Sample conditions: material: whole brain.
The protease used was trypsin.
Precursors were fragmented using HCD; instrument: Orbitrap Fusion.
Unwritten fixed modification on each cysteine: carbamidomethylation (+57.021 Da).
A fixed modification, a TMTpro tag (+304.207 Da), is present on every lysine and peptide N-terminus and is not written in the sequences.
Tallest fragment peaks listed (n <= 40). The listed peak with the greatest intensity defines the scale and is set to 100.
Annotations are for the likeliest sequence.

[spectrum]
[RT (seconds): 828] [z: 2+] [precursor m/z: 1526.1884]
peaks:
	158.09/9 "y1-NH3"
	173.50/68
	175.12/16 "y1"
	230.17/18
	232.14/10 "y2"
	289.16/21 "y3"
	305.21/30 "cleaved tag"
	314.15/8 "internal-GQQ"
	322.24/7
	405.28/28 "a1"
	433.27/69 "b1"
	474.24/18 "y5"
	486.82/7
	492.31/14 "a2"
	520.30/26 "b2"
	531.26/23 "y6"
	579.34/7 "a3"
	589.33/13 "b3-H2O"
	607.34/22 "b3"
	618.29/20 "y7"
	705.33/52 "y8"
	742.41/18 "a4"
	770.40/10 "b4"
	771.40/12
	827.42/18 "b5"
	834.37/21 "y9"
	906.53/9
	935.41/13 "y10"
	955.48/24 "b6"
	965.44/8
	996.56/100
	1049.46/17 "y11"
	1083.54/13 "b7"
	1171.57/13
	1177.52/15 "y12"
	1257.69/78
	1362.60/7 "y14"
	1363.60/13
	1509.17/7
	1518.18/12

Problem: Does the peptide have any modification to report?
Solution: The answer is no.

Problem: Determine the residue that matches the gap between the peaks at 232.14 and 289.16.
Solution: The gap equals 57.02 and corresponds to glycine (G), which has a residue mass of 57.02.

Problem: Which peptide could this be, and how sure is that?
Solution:
  QSSYGQQSYNNQGQQNTESSGGQGGR (confidence 0.99)

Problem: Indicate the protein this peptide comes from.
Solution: TATA-box binding protein associated factor 15 (Taf15, B2RYG5), residues 75 to 100.